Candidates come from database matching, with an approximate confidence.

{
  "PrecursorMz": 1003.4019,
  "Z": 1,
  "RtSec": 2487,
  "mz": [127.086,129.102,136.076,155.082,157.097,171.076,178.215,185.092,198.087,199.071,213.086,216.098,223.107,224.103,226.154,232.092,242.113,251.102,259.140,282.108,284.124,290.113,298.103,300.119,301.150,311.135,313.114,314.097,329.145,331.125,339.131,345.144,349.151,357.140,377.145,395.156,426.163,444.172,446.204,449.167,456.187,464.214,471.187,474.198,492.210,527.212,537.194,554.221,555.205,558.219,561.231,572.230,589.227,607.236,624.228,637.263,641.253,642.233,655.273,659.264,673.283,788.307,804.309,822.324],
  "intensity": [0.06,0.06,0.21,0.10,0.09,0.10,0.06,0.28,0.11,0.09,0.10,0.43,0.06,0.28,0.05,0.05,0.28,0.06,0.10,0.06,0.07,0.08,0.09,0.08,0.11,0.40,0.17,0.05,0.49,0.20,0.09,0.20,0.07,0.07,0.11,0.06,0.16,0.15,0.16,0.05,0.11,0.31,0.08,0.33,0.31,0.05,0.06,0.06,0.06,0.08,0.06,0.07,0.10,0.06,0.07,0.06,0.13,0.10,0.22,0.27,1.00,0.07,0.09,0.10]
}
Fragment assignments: [(345.144, "y_2"), (673.283, "y_6"), (788.307, "y_7"), (216.098, "b_2"), (331.125, "b_3"), (572.230, "b_6"), (659.264, "b_7"), (822.324, "b_8"), (471.187, "y_4-H2O"), (558.219, "y_5-H2O"), (655.273, "y_6-H2O"), (554.221, "b_6-H2O"), (555.205, "b_6-NH3"), (641.253, "b_7-H2O"), (642.233, "b_7-NH3"), (804.309, "b_8-H2O"), (224.103, "internal PSG-H2O"), (232.092, "internal SGS"), (242.113, "internal PSG"), (282.108, "internal DPS-H2O"), (300.119, "internal DPS"), (329.145, "internal PSGS"), (357.140, "internal DPSG"), (395.156, "internal SGSY"), (492.210, "internal PSGSY"), (136.076, "immonium Y")]
What it could be:
- NTDPSGSYY	0.99
Mods: none
Mass error: +1.6 ppm
Explained intensity: 54%
Backbone bonds with an ion: 5 of 8
Organism: Homo sapiens
Precursor neutral mass: 1002.395 Da
Residues whose order the peaks leave open: N1-T2, P4-G6

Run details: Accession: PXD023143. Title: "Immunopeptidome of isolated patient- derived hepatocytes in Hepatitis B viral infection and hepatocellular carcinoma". Sample origin: Homo sapiens. Recorded for this sample: extract: HLA-I bound peptides (immunoprecipitation). Digestion: none; peptides measured without protease treatment. Peptides were fragmented with HCD and the spectra were recorded on Orbitrap Fusion Lumos.